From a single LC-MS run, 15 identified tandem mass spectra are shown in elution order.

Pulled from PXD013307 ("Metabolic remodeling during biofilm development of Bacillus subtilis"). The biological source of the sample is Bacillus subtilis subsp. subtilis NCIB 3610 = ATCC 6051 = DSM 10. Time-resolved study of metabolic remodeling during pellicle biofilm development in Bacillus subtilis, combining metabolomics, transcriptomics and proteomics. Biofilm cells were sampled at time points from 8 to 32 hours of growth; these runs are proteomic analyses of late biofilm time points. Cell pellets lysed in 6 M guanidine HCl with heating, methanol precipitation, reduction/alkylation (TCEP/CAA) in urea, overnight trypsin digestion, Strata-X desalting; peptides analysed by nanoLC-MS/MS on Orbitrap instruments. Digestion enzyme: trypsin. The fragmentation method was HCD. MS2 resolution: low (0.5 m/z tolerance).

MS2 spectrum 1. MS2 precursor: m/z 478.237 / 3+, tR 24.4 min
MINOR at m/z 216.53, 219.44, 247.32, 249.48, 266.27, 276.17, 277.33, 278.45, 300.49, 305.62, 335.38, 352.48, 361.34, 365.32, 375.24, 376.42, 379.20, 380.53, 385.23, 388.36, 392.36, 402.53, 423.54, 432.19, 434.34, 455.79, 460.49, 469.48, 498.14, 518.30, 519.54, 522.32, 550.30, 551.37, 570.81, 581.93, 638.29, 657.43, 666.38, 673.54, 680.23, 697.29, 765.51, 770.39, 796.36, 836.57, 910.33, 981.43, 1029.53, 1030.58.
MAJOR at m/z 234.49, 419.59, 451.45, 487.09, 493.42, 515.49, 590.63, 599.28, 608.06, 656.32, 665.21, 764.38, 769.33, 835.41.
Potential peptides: {"SMGQGHAVFVNASK": "99%"}
Interpreted peaks:
* 234.49 = y(2)
* 305.62 = y(3)
* 419.59 = y(4)
* 487.09 = y(9)++
* 515.49 = y(10)++
* 608.06 = y(12)++
* 673.54 = y(13)++
* 219.44 = b(2)
* 335.38 = b(7)++
* 216.53 = y(2)-H2O
* 402.53 = y(4)-NH3
* 599.28 = y(12)-H2O++

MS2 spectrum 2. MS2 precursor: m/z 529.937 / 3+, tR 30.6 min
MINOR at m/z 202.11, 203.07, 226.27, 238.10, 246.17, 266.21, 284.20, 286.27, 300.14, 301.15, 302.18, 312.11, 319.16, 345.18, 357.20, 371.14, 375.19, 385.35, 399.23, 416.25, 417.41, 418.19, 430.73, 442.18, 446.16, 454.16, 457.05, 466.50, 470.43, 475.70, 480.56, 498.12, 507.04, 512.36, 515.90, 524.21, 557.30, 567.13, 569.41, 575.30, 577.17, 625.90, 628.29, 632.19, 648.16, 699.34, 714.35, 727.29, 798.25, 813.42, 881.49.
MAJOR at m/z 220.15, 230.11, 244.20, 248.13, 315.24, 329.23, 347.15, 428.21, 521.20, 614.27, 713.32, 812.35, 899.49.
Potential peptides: {"(-17.03)-QIITHLNHASDEAR": "90%"}
Interpreted peaks:
* 246.17 = y(2)
* 375.19 = y(3)
* 577.17 = y(5)
* 648.16 = y(6)
* 899.49 = y(8)
* 575.30 = y(10)++
* 625.90 = y(11)++
* 220.15 = b(4)++
* 357.20 = y(3)-H2O

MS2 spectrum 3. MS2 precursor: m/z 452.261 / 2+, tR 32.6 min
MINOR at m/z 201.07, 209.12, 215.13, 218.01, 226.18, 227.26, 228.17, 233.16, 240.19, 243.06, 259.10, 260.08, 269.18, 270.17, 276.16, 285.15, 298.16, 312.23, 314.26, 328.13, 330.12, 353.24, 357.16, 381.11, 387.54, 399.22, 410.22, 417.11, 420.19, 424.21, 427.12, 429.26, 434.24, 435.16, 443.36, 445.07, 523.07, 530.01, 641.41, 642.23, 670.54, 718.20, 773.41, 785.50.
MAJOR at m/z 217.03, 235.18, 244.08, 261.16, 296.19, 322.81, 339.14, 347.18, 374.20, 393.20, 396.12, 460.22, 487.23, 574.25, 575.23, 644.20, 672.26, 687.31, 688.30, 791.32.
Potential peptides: {"SEISILNK": "99%"}
Interpreted peaks:
* 261.16 = y(2)
* 374.20 = y(3)
* 487.23 = y(4)
* 574.25 = y(5)
* 687.31 = y(6)
* 217.03 = b(2)
* 330.12 = b(3)
* 417.11 = b(4)
* 243.06 = y(2)-H2O
* 357.16 = y(3)-NH3
* 312.23 = b(3)-H2O
* 399.22 = b(4)-H2O
* 244.08 = y(2)-NH3 or y(4)++
* 443.36 = prec-H2O++
* 575.23 = y(5) 13C
* 688.30 = y(6) 13C

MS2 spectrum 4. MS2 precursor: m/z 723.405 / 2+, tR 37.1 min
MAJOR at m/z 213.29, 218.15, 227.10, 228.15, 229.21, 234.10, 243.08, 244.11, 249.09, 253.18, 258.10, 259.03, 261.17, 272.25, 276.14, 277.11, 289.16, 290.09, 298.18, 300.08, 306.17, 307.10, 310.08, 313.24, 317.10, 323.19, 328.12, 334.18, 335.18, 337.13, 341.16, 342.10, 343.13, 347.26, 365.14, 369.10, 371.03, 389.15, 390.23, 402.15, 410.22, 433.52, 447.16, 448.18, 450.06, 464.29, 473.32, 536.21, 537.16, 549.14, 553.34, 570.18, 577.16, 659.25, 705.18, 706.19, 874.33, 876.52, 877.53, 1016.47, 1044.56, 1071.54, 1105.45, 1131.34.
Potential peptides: {"KVLNDPETFLAAK": "99%"}
Interpreted peaks:
* 218.15 = y(2)
* 289.16 = y(3)
* 402.15 = y(4)
* 390.23 = y(7)++
* 876.52 = y(8)
* 1105.45 = y(10)
* 659.25 = y(12)++
* 228.15 = b(2)
* 341.16 = b(3)
* 570.18 = b(5)
* 334.18 = b(6)++
* 1044.56 = b(9)
* 272.25 = y(3)-NH3
* 323.19 = b(3)-H2O
* 553.34 = b(5)-NH3
* 313.24 = a(3)
* 877.53 = y(8) 13C

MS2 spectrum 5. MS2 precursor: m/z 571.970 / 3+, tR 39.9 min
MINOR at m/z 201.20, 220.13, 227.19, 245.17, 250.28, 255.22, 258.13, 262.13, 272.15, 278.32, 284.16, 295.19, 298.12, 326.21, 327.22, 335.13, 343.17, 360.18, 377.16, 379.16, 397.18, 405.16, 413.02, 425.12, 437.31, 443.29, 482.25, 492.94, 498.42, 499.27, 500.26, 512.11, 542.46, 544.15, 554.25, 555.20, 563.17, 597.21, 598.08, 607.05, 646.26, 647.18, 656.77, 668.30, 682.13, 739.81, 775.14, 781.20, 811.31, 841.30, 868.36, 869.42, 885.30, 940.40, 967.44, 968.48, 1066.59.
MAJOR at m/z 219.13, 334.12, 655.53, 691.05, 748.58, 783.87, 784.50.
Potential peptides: {"FADAPEVVSLADRAPR": "99%"}
Interpreted peaks:
* 272.15 = y(2)
* 343.17 = y(3)
* 499.27 = y(4)
* 250.28 = y(4)++
* 443.29 = y(8)++
* 492.94 = y(9)++
* 542.46 = y(10)++
* 607.05 = y(11)++
* 655.53 = y(12)++
* 437.31 = y(12)+++
* 691.05 = y(13)++
* 748.58 = y(14)++
* 783.87 = y(15)++
* 219.13 = b(2)
* 334.12 = b(3)
* 405.16 = b(4)
* 326.21 = y(3)-NH3
* 482.25 = y(4)-NH3
* 668.30 = y(6)-NH3
* 377.16 = a(4)
* 500.26 = y(4) 13C

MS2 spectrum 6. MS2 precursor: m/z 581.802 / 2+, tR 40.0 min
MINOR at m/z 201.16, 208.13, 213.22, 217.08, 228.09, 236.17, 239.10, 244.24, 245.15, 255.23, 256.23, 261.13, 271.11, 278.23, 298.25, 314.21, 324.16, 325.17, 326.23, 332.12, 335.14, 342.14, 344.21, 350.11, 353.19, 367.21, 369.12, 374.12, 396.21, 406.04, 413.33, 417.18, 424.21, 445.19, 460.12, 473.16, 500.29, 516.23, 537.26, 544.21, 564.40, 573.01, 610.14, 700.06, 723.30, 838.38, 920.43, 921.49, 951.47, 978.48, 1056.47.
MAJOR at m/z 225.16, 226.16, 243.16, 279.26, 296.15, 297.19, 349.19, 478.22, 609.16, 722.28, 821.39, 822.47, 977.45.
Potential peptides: {"ANGVVLMEAMK": "99%"}
Interpreted peaks:
* 278.23 = y(2)
* 349.19 = y(3)
* 478.22 = y(4)
* 609.16 = y(5)
* 722.28 = y(6)
* 821.39 = y(7)
* 920.43 = y(8)
* 977.45 = y(9)
* 243.16 = b(3)
* 342.14 = b(4)
* 261.13 = y(2)-NH3
* 332.12 = y(3)-NH3
* 460.12 = y(4)-H2O
* 296.15 = y(5)-H2O++
* 225.16 = b(3)-H2O
* 324.16 = b(4)-H2O
* 325.17 = b(4)-NH3
* 424.21 = b(5)-NH3
* 314.21 = a(4)
* 573.01 = prec-H2O++
* 350.11 = y(3) 13C
* 610.14 = y(5) 13C
* 723.30 = y(6) 13C
* 822.47 = y(7) 13C
* 921.49 = y(8) 13C
* 978.48 = y(9) 13C

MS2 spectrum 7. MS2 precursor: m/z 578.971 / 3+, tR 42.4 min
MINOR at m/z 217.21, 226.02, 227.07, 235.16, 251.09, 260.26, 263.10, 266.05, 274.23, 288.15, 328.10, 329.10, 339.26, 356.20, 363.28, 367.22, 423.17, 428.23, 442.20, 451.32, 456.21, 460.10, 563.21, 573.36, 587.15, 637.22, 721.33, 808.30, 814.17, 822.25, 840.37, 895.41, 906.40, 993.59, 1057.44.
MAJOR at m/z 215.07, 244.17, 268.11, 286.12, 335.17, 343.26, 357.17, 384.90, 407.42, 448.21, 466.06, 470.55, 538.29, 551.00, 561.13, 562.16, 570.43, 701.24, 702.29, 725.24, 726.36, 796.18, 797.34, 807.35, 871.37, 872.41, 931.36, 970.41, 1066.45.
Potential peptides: {"TIAVQGVGNVAYNLC(+57.02)R": "99%"}
Interpreted peaks:
* 335.17 = y(2)
* 448.21 = y(3)
* 562.16 = y(4)
* 725.24 = y(5)
* 796.18 = y(6)
* 895.41 = y(7)
* 1066.45 = y(9)
* 215.07 = b(2)
* 286.12 = b(3)
* 570.43 = b(6)
* 840.37 = b(9)
* 470.55 = b(10)++
* 701.24 = b(14)++
* 268.11 = b(3)-H2O
* 367.22 = b(4)-H2O
* 563.21 = y(4) 13C
* 797.34 = y(6) 13C

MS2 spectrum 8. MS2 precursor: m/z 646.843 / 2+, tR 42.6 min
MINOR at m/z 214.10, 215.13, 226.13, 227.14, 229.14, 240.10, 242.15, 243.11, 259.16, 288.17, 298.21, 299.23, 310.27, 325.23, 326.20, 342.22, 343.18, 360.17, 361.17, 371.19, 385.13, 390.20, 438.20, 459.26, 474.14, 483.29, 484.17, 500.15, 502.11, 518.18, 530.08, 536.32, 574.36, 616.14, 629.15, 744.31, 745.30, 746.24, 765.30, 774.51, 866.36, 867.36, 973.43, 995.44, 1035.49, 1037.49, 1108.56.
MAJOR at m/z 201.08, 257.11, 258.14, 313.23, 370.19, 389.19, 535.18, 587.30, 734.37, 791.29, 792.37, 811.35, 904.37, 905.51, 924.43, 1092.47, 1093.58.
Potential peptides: {"TVGMIGFGAVGQR": "99%"}
Interpreted peaks:
* 360.17 = y(3)
* 459.26 = y(4)
* 587.30 = y(6)
* 734.37 = y(7)
* 791.29 = y(8)
* 904.37 = y(9)
* 1035.49 = y(10)
* 1092.47 = y(11)
* 201.08 = b(2)
* 258.14 = b(3)
* 389.19 = b(4)
* 502.11 = b(5)
* 342.22 = y(3)-H2O
* 240.10 = b(3)-H2O
* 745.30 = b(8)-H2O
* 361.17 = a(4)
* 474.14 = a(5)
* 390.20 = b(4) 13C
* 792.37 = y(8) 13C
* 905.51 = y(9) 13C
* 1093.58 = y(11) 13C

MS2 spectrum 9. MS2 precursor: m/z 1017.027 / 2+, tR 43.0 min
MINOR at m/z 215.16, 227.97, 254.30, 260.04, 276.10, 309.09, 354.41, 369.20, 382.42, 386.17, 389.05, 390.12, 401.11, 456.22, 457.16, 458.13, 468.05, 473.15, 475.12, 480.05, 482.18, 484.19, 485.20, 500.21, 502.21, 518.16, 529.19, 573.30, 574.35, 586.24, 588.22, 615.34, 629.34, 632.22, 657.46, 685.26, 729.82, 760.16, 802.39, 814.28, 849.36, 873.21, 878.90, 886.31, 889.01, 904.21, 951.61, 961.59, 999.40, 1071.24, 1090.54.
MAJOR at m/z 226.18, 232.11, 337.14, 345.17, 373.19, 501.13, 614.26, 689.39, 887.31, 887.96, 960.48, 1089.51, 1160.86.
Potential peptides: {"MKPGAFQIAEGTITINEGR": "99%"}
Interpreted peaks:
* 475.12 = y(4)
* 588.22 = y(5)
* 689.39 = y(6)
* 802.39 = y(7)
* 960.48 = y(9)
* 1089.51 = y(10)
* 1160.86 = y(11)
* 887.31 = y(17)++
* 951.61 = y(18)++
* 260.04 = b(2)
* 632.22 = b(6)
* 760.16 = b(7)
* 215.16 = y(2)-NH3
* 458.13 = y(4)-NH3
* 468.05 = b(5)-NH3
* 614.26 = b(6)-H2O
* 386.17 = a(4)
* 232.11 = y(2) or a(2)
* 961.59 = y(9) 13C
* 1090.54 = y(10) 13C

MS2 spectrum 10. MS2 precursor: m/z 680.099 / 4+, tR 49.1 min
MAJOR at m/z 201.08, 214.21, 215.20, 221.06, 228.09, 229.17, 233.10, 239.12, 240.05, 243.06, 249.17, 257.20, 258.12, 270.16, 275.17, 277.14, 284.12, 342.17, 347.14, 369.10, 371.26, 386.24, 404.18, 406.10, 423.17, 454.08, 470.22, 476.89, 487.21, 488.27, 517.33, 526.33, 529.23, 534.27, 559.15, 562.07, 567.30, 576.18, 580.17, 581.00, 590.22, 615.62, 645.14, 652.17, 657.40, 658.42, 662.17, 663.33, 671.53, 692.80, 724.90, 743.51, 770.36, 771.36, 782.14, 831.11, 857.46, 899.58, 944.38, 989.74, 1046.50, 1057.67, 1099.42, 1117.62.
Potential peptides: {"NIVAYHEGGHTVIGLVLDEADMVHK": "90%"}
Interpreted peaks:
* 284.12 = y(2)
* 944.38 = y(8)
* 1057.67 = y(9)
* 770.36 = y(14)++
* 228.09 = b(2)
* 724.90 = b(14)++
* 831.11 = b(16)++ or y(23)+++

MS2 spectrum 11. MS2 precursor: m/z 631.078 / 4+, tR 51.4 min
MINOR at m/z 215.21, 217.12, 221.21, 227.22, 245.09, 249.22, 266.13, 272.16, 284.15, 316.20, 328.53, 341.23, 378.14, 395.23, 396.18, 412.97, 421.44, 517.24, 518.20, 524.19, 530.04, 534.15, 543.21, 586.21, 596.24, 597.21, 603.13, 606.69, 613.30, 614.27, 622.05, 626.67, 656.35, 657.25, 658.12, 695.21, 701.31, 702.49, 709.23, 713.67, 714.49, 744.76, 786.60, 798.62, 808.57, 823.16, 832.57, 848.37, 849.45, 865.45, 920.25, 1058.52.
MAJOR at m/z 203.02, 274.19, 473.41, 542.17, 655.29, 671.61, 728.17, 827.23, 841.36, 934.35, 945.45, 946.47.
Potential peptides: {"GAVRPDIEAFRELPEWIEEHK": "99%"}
Interpreted peaks:
* 284.15 = y(2)
* 542.17 = y(4)
* 655.29 = y(5)
* 841.36 = y(6)
* 713.67 = y(17)+++
* 596.24 = b(6)
* 606.69 = b(11)++
* 671.61 = b(12)++
* 728.17 = b(13)++
* 934.35 = b(16)++
* 266.13 = y(2)-H2O
* 395.23 = y(3)-H2O
* 524.19 = y(4)-H2O
* 798.62 = y(19)+++ or y(12)-NH3++
* 543.21 = y(4) 13C
* 597.21 = b(6) 13C
* 656.35 = y(5) 13C

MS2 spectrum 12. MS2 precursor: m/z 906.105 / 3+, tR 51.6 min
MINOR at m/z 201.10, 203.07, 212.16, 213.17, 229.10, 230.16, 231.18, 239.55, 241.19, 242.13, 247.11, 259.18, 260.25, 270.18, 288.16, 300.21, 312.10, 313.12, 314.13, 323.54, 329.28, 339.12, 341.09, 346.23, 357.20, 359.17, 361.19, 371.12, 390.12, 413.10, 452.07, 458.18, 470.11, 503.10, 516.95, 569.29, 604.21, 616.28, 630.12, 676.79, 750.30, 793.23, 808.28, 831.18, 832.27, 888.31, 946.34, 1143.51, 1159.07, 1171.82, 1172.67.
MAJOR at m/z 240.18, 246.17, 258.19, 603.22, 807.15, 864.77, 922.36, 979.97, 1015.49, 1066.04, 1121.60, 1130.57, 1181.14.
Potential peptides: {"GTVVTETADDDLFTTYRLDLEDAR": "99%"}
Interpreted peaks:
* 246.17 = y(2)
* 361.19 = y(3)
* 603.22 = y(5)
* 750.30 = y(12)++
* 807.15 = y(13)++
* 864.77 = y(14)++
* 922.36 = y(15)++
* 258.19 = b(3)
* 357.20 = b(4)
* 458.18 = b(5)
* 229.10 = y(2)-NH3
* 1171.82 = y(20)-H2O++
* 240.18 = b(3)-H2O
* 339.12 = b(4)-H2O
* 569.29 = b(6)-H2O
* 329.28 = a(4)
* 604.21 = y(5) 13C

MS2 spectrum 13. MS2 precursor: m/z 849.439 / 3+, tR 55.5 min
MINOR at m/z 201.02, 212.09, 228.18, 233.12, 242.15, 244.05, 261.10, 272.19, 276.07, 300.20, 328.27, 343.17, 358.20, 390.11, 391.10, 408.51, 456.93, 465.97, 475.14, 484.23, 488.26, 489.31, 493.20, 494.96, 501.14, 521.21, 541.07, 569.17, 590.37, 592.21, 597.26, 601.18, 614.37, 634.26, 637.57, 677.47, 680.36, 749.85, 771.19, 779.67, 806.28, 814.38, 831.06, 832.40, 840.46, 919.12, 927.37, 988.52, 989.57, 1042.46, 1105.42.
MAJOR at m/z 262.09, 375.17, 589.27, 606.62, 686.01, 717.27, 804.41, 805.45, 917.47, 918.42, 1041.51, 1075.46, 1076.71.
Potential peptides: {"ALQKEDELNIGEMSALSQTILSR": "90%"}
Interpreted peaks:
* 262.09 = y(2)
* 375.17 = y(3)
* 488.26 = y(4)
* 589.27 = y(5)
* 717.27 = y(6)
* 804.41 = y(7)
* 917.47 = y(8)
* 988.52 = y(9)
* 494.96 = y(9)++
* 1075.46 = y(10)
* 343.17 = b(6)++
* 814.38 = b(7)
* 927.37 = b(8)
* 1041.51 = b(9)
* 521.21 = b(9)++
* 244.05 = y(2)-H2O
* 358.20 = y(3)-NH3
* 597.26 = b(11)-H2O++
* 590.37 = y(5) 13C
* 805.45 = y(7) 13C
* 918.42 = y(8) 13C
* 1042.46 = b(9) 13C

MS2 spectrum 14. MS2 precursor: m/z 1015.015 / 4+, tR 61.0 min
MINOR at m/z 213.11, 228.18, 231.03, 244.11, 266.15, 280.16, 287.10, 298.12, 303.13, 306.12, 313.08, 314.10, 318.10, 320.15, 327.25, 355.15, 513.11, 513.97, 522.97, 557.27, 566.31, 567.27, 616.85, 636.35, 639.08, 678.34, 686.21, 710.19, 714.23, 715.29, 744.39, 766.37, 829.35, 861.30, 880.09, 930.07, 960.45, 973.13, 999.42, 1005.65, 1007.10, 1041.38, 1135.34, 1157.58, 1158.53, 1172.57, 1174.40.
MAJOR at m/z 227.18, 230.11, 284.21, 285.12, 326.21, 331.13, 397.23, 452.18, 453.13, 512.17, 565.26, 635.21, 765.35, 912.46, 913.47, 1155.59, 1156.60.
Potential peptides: {"DNTPEVADMAFVLPGAHHTWLVTGITQNEFSILPAHK": "90%"}
Interpreted peaks:
* 284.21 = y(2)
* 355.15 = y(3)
* 452.18 = y(4)
* 565.26 = y(5)
* 678.34 = y(6)
* 765.35 = y(7)
* 912.46 = y(8)
* 1041.38 = y(9)
* 1155.59 = y(10)
* 230.11 = b(2)
* 331.13 = b(3)
* 557.27 = b(5)
* 266.15 = y(2)-H2O
* 313.08 = b(3)-H2O
* 710.19 = b(7)-NH3
* 1174.40 = b(11)-NH3
* 303.13 = a(3)
* 453.13 = y(4) 13C
* 566.31 = y(5) 13C
* 766.37 = y(7) 13C
* 913.47 = y(8) 13C

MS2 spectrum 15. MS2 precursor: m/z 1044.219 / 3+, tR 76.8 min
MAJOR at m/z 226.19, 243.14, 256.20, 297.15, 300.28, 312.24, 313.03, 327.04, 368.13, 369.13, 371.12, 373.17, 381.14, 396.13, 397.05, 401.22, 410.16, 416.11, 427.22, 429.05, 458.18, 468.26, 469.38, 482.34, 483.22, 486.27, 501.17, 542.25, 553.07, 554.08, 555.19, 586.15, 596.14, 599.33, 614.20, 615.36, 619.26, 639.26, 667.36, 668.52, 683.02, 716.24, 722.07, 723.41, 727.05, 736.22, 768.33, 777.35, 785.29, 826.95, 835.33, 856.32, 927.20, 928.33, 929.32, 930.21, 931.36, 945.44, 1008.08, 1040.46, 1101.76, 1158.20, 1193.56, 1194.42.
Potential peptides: {"GESAVGLMALIPQAADALSVPVIAAGGMIDHR": "90%"}
Interpreted peaks:
* 312.24 = y(2)
* 427.22 = y(3)
* 785.29 = y(7)
* 856.32 = y(8)
* 927.20 = y(9)
* 1040.46 = y(10)
* 1101.76 = y(22)++
* 1158.20 = y(23)++
* 501.17 = b(6)
* 614.20 = b(7)
* 929.32 = b(10)
* 327.04 = b(4)-H2O
* 483.22 = b(6)-H2O
* 596.14 = b(7)-H2O
* 416.11 = a(5)
* 768.33 = y(7)-NH3 or y(15)++
* 930.21 = b(10) 13C